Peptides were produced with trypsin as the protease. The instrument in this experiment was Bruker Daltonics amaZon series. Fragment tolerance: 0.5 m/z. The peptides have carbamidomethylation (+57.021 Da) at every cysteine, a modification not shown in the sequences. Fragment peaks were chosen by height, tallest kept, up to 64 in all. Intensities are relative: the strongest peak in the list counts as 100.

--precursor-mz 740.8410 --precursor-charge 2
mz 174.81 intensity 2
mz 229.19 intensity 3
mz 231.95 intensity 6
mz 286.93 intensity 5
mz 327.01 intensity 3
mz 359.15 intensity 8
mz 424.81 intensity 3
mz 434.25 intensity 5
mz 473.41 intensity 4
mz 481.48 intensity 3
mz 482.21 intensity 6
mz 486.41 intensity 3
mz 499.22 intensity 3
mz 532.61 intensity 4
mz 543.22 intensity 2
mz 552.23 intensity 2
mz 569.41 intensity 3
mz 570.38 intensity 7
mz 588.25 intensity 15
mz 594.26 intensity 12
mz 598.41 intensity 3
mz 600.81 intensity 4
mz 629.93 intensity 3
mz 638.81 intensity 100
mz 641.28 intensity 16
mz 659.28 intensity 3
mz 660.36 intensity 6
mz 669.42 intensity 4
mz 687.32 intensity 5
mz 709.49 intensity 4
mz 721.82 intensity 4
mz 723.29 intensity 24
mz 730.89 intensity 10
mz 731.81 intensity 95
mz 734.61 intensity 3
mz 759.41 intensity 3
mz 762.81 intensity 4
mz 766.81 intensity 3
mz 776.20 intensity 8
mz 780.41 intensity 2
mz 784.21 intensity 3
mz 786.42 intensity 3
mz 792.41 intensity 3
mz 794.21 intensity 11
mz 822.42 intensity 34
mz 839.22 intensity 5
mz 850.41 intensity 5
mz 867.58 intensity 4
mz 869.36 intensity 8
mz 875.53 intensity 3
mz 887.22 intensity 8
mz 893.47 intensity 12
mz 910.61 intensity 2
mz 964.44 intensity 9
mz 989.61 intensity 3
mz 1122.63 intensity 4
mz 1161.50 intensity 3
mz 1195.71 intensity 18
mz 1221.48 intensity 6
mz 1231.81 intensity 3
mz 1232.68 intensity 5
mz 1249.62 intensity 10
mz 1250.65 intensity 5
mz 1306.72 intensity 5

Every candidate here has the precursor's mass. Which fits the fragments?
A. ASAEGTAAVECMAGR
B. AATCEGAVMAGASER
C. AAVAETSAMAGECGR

Answer: A (ASAEGTAAVECMAGR).

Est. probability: 0.99
What each peak is:
- y_4, 434.25
- y_5, 594.26
- y_6, 723.29
- y_7, 822.42
- y_8, 893.47
- y_9, 964.44
- y_11, 1122.63
- b_4, 359.15
- b_7, 588.25
- b_8, 659.28
- b_13, 1249.62
- b_6-H2O, 499.22
- b_7-H2O, 570.38
- b_8-H2O, 641.28
- b_10-H2O, 869.36
- a_13, 1221.48
- p-H2O++, 731.81
- b_13 M+1, 1250.65